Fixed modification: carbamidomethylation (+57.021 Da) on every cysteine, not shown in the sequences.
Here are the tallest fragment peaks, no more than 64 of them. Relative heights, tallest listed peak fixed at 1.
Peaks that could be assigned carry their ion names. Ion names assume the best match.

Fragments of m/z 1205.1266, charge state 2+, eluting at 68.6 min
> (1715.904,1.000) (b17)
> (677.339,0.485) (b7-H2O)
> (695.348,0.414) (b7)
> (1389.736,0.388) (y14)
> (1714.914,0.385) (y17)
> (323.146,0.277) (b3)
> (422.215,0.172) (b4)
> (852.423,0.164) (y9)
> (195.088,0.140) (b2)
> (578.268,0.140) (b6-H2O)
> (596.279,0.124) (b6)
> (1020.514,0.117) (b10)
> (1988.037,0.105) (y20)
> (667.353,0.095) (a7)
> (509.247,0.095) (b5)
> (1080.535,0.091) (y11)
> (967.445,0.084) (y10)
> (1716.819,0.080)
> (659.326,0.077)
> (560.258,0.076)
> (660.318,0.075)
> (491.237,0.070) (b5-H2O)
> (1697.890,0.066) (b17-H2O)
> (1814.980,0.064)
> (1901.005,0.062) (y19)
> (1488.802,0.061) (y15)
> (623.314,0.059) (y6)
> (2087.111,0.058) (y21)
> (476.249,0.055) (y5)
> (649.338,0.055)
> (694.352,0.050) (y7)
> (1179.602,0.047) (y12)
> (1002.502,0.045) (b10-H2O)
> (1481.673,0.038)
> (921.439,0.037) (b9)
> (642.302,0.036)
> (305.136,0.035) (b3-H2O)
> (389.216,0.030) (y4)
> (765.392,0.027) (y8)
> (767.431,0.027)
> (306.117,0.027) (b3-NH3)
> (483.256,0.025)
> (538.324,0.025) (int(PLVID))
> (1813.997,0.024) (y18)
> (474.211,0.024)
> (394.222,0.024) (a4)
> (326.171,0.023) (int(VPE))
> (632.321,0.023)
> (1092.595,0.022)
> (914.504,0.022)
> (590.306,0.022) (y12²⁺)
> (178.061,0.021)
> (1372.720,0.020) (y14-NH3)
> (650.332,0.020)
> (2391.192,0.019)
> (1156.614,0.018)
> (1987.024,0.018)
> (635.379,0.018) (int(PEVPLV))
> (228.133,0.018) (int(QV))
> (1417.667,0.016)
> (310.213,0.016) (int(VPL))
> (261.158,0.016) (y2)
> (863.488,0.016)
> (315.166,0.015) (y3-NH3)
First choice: GHQVSSVPEVPLVIDSAAFSGANK
Match probability: 99%
PTMs: none; Chemical formula: C106H169N29O35; Precursor error: +2.1 ppm; Bond coverage: 18 of 23; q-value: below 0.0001; Residues the ladder does not order: G1-H2, P8-E9, P11-L12, G21-A22, N23-K24

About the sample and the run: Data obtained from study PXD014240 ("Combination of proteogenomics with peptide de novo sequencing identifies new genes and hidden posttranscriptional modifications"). The sample was taken from Sordaria macrospora. Experimental condition: strain: R19027 (wild type); genotype: wild type; genome: PRJNA391581; material: mycelium; time: 7 days; medium: BMM liquid medium; method: trypsin digestion, pH 8. Cleavage enzyme: trypsin.